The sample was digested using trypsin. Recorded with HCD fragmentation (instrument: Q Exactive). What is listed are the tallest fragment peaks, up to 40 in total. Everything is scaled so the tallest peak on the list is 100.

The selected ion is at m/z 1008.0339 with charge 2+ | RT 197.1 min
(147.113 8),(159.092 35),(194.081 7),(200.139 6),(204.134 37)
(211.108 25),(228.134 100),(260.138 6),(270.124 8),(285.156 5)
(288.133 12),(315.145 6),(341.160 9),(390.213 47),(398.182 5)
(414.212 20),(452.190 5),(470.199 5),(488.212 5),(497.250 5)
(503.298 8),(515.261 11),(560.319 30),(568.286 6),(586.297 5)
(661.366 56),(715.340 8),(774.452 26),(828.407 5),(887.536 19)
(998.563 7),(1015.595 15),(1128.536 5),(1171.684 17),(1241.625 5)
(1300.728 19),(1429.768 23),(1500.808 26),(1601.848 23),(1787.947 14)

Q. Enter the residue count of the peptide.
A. 17 residues in total.

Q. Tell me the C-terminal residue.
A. Lysine, symbol K.

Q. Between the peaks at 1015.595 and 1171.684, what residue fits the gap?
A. The residue mass of lysine (K) with formylation is 156.090, which matches the gap of 156.089.

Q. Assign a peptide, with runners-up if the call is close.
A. VQWTAEEK(+27.99)QLITGLWGK [90%]

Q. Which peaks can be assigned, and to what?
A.
- y1 +K, 147.113
- y2 +G, 204.134
- y3 +W, 390.213
- y4 +L, 503.298
- y5 +G, 560.319
- y6 +T, 661.366
- y7 +I, 774.452
- y8 +L, 887.536
- y9 +Q, 1015.595
- y10 +K(+27.99), 1171.684
- y11 +E, 1300.728
- y12 +E, 1429.768
- y13 +A, 1500.808
- y14 +T, 1601.848
- y15 +W, 1787.947
- b2 +VQ, 228.134
- b3 +W, 414.212
- b4 +T, 515.261
- b5 +A, 586.297
- b6 +E, 715.340
- b9 +EK(+27.99)Q, 1128.536
- b10 +L, 1241.625
- y9-NH3, 998.563
- b2-NH3, 211.108
- b4-H2O, 497.250
- b5-H2O, 568.286
- a2, 200.139
- internal WT-CO, 260.138
- internal WT-H2O, 270.124
- internal K(+27.99)Q, 285.156
- internal WT, 288.133
- internal QW, 315.145
- internal WTAE, 488.212
- Imm-W, 159.092

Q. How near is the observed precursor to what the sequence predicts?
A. By calculation the m/z is 1008.0335, which means an error of +0.4 ppm.

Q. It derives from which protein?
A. Hemoglobin subunit beta (LOC100222646, A0A674HT86), residues 161 to 177; it is shared, with other genes numbering 2.

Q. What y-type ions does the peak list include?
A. y1, y2, y3, y4, y5, y6, y7, y8, y9, y10, y11, y12, y13, y14 and y15.

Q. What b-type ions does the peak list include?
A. b2, b3, b4, b5, b6, b9 and b10.